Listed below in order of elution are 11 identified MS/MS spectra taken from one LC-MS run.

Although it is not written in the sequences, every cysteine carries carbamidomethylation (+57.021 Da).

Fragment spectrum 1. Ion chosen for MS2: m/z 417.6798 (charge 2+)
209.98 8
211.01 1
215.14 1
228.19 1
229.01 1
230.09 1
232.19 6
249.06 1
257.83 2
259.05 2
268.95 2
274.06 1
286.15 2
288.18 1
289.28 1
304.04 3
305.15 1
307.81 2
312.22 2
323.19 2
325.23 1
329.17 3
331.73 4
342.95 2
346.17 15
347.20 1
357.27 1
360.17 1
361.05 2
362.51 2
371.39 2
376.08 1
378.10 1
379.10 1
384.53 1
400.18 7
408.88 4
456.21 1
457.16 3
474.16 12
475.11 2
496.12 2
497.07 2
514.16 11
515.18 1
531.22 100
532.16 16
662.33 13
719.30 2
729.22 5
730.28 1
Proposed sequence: DGMGQNGR 0.99
Matched peaks: {"y2": 232.19, "y3": 346.17, "y4": 474.16, "y5": 531.22, "y6": 662.33, "y6²⁺": 331.73, "b3": 304.04, "y3-NH3": 329.17, "y4-NH3": 457.16, "y5-NH3": 514.16, "prec-H2O²⁺": 408.88, "y4 M+1": 475.11, "y5-NH3 M+1": 515.18, "y5 M+1": 532.16}

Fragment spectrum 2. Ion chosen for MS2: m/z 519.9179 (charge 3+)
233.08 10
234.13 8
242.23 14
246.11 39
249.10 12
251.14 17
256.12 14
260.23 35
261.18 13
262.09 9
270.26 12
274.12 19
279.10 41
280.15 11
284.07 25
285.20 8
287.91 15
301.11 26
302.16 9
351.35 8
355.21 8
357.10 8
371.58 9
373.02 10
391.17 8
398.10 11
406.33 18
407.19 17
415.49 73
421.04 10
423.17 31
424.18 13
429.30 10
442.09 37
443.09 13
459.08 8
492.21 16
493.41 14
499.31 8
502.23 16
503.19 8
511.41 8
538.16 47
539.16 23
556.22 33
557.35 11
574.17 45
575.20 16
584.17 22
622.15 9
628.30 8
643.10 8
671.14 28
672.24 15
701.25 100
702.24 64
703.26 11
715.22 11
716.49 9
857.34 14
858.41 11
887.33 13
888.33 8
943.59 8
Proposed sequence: SWKGDPWYDYLK 0.99
Matched peaks: {"y2": 260.23, "y3": 423.17, "y4": 538.16, "y5": 701.25, "y5²⁺": 351.35, "y6": 887.33, "b2": 274.12, "b4": 459.08, "b5": 574.17, "b6": 671.14, "b7": 857.34, "b7²⁺": 429.30, "b4-NH3": 442.09, "b5-H2O": 556.22, "a2": 246.11, "b4-NH3 M+1": 443.09, "b5-H2O M+1": 557.35, "b5 M+1": 575.20, "b6 M+1": 672.24, "y6 M+1": 888.33}

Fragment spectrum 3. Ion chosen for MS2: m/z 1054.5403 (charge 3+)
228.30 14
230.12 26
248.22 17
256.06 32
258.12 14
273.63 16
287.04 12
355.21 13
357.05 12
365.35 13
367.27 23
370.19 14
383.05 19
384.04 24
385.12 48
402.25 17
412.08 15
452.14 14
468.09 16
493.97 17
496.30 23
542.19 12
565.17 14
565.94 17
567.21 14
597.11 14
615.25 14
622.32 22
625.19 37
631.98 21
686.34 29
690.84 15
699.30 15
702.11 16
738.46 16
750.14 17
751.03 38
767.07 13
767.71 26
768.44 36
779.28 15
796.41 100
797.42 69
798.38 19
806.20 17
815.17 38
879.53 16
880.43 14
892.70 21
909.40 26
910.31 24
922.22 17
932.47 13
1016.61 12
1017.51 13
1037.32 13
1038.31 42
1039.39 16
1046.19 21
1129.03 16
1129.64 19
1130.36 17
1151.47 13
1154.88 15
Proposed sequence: DGTQINLHHLIQEEPGPMLEIPNSLHTK 0.99
Matched peaks: {"y2": 248.22, "y3": 385.12, "y6": 699.30, "y7": 796.41, "y8": 909.40, "y9": 1038.31, "y10": 1151.47, "y14²⁺": 767.71, "b4": 402.25, "b8": 879.53, "b10": 1129.64, "b10²⁺": 565.17, "b14²⁺": 815.17, "y2-H2O": 230.12, "y7-NH3": 779.28, "b3-H2O": 256.06, "b4-H2O": 384.04, "y9 M+1": 1039.39}

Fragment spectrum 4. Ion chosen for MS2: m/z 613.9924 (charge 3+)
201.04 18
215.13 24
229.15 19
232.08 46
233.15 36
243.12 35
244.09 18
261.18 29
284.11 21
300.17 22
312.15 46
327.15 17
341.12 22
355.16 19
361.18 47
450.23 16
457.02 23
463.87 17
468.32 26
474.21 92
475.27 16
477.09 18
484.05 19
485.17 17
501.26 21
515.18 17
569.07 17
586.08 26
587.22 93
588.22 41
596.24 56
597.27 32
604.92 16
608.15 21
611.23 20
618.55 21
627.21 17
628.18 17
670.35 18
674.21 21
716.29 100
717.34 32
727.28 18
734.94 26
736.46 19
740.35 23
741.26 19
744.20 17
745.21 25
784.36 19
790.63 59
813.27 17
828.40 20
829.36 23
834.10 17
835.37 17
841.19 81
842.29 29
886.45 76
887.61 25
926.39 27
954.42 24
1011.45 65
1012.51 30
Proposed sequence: YRSFTEGIGLEIIEGR 0.99
Matched peaks: {"y2": 232.08, "y3": 361.18, "y4": 474.21, "y5": 587.22, "y6": 716.29, "y7": 829.36, "y8": 886.45, "b6": 784.36, "b7": 841.19, "b8": 954.42, "b9": 1011.45, "b11²⁺": 627.21, "b13²⁺": 740.35, "prec-H2O³⁺": 608.15, "y4 M+1": 475.27, "y5 M+1": 588.22, "b7 M+1": 842.29, "y8 M+1": 887.61, "b9 M+1": 1012.51}

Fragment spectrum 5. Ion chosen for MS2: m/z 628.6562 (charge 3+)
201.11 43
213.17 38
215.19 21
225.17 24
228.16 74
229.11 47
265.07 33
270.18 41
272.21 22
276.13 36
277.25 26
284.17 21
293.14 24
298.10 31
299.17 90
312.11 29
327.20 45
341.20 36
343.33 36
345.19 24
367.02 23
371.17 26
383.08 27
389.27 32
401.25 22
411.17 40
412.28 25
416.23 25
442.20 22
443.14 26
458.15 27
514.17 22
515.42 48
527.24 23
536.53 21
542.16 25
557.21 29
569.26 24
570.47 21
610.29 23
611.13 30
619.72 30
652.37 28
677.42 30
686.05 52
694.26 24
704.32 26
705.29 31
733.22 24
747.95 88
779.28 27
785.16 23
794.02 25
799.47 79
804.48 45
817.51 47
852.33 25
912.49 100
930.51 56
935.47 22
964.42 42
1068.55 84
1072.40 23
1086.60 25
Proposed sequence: LAISLAENGYFYVMHR 0.90
Matched peaks: {"y2": 312.11, "y3": 443.14, "y4": 542.16, "y5": 705.29, "y6": 852.33, "y8": 1072.40, "y11²⁺": 694.26, "y13²⁺": 794.02, "b3": 298.10, "b6": 569.26, "a3": 270.18}

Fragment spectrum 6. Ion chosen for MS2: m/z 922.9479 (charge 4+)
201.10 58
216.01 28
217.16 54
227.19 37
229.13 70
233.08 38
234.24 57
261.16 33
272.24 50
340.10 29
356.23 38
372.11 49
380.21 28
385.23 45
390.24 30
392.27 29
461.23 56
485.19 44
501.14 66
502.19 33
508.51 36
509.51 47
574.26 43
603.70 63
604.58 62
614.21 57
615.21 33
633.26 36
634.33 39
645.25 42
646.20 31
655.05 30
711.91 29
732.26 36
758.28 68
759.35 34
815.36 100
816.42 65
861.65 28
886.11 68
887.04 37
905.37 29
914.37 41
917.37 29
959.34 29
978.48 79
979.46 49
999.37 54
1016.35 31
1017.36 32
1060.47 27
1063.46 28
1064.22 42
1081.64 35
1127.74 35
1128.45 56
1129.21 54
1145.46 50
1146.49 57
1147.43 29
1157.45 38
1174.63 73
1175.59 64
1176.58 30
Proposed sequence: AYHEIWLDEERVAGTPEEEVEPMYGPLYLPR 0.90
Matched peaks: {"y2": 272.24, "y3": 385.23, "y6": 758.28, "y6²⁺": 380.21, "y7": 815.36, "y8": 978.48, "b3": 372.11, "b4": 501.14, "b5": 614.21, "b9": 1157.45, "b15²⁺": 886.11, "b17²⁺": 999.37, "b18²⁺": 1063.46, "b19²⁺": 1128.45, "y6 M+1": 759.35, "y7 M+1": 816.42, "y8 M+1": 979.46}

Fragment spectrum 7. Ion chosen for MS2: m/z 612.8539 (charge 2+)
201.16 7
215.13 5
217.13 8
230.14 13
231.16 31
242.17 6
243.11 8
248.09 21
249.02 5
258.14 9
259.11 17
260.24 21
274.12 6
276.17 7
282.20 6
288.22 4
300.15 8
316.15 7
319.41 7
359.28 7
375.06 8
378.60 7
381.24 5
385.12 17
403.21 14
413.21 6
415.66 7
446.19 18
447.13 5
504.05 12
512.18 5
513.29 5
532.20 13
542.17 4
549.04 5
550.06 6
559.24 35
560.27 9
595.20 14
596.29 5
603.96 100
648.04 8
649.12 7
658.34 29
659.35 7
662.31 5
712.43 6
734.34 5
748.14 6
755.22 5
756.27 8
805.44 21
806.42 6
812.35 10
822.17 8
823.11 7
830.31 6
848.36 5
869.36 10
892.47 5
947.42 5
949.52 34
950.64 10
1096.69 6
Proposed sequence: QFGSFVLSVLK 0.99
Matched peaks: {"y2": 260.24, "y3": 359.28, "y4": 446.19, "y5": 559.24, "y6": 658.34, "y7": 805.44, "y8": 892.47, "y9": 949.52, "y10": 1096.69, "b2": 276.17, "y2-H2O": 242.17, "y2-NH3": 243.11, "b2-H2O": 258.14, "b2-NH3": 259.11, "b3-NH3": 316.15, "b5-NH3": 550.06, "b8-H2O": 848.36, "b9-H2O": 947.42, "a2": 248.09, "y7²⁺ or b4-NH3": 403.21, "prec-H2O²⁺": 603.96, "y4 M+1": 447.13, "y5 M+1": 560.27, "y6 M+1": 659.35, "y7 M+1": 806.42, "y9 M+1": 950.64}

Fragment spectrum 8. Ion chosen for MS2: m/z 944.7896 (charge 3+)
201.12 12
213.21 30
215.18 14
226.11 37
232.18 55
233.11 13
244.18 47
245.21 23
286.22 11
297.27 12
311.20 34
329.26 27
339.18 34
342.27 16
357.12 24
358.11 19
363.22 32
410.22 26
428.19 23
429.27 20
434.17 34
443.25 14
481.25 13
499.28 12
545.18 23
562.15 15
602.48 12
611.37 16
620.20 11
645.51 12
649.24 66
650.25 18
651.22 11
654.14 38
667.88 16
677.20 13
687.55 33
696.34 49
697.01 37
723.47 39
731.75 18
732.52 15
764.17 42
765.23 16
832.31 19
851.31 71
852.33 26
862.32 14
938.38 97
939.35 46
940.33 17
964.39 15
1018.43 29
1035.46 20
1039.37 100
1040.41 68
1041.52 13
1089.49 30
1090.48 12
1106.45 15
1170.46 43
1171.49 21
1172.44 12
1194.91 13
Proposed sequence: AATIAAEDILHDIGAISMTSSDSQAMGR 0.99
Matched peaks: {"y2": 232.18, "y3": 363.22, "y4": 434.17, "y5": 562.15, "y6": 649.24, "y7": 764.17, "y8": 851.31, "y9": 938.38, "y10": 1039.37, "y11": 1170.46, "b3": 244.18, "b4": 357.12, "b5": 428.19, "b6": 499.28, "b11": 1106.45, "b12²⁺": 611.37, "b13²⁺": 667.88, "b14²⁺": 696.34, "b15²⁺": 731.75, "b21²⁺": 1035.46, "y5-NH3": 545.18, "b3-H2O": 226.11, "b4-H2O": 339.18, "b5-H2O": 410.22, "b6-H2O": 481.25, "b14-H2O²⁺": 687.55, "y6 M+1": 650.25, "y7 M+1": 765.23, "y8 M+1": 852.33, "y9 M+1": 939.35, "y10 M+1": 1040.41, "y11 M+1": 1171.49}

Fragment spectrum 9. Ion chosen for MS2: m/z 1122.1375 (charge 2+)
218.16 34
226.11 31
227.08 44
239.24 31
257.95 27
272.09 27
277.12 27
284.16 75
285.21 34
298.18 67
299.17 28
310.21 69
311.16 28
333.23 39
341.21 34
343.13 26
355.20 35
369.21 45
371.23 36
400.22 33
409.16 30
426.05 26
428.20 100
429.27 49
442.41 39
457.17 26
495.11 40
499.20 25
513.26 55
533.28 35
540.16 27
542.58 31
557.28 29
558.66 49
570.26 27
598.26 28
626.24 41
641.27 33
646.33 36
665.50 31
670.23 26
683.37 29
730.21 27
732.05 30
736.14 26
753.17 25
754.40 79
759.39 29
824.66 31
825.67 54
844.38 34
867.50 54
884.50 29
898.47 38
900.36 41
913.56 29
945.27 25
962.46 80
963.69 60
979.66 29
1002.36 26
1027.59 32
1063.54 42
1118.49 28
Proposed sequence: ALIASGIQIPNYGSVLLTVADK 0.99
Matched peaks: {"y3": 333.23, "y5": 533.28, "y6": 646.33, "y7": 759.39, "b3": 298.18, "b4": 369.21, "b6": 513.26, "b7": 626.24, "b8": 754.40, "b9": 867.50}

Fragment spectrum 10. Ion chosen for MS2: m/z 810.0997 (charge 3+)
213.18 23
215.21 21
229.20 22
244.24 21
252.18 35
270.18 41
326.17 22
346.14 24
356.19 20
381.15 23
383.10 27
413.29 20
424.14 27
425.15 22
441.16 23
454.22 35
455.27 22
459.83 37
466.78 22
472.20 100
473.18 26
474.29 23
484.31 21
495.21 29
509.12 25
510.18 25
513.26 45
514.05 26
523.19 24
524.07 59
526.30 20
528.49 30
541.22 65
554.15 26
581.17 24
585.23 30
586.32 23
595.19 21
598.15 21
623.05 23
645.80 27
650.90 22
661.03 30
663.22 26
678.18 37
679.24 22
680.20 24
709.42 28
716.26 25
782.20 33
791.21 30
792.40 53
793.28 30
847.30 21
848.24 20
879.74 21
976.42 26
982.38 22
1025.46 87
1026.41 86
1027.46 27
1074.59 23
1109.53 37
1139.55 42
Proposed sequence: QEAYWLGQLGGSLPTLELPLDK 0.90
Matched peaks: {"y4": 472.20, "y5": 585.23, "y9": 1025.46, "y9²⁺": 513.26, "b5": 678.18, "b8": 976.42, "b12²⁺": 645.80, "b15-H2O²⁺": 792.40, "b6 or y15²⁺": 791.21, "y4 M+1": 473.18}

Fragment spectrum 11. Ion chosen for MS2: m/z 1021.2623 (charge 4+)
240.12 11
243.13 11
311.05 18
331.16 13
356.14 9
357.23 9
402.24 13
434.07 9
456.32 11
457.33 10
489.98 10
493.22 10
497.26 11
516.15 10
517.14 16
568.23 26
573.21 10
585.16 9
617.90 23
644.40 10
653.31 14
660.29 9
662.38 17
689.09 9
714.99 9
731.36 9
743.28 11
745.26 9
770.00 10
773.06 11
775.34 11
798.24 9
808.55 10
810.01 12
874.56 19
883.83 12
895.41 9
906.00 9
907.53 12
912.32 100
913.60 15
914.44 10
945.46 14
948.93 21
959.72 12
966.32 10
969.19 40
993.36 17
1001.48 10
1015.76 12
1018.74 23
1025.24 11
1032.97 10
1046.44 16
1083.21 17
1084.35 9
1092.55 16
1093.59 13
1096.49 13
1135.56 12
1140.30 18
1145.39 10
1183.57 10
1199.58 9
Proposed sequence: VALYNQNGSTAGDIELNASVFGIEPNESVVFDAILMQR 0.90
Matched peaks: {"y3": 434.07, "y5": 660.29, "y6": 731.36, "y8": 993.36, "y9": 1092.55, "y15²⁺": 874.56, "y17²⁺ or b19²⁺": 959.72, "y9 M+1": 1093.59}

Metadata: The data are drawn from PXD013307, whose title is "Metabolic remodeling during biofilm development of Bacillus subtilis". The sample material stems from Bacillus subtilis subsp. subtilis NCIB 3610 = ATCC 6051 = DSM 10. Cell pellets lysed in 6 M guanidine HCl with heating, methanol precipitation, reduction/alkylation (TCEP/CAA) in urea, overnight trypsin digestion, Strata-X desalting; peptides analysed by nanoLC-MS/MS on Orbitrap instruments. Recorded for this sample: strain: NCIB 3610; material: pellicle biofilm cells; time: 28 h. Proteolysis was carried out with trypsin. Peptide fragmentation: HCD. Fragment m/z values are accurate only to about 0.5.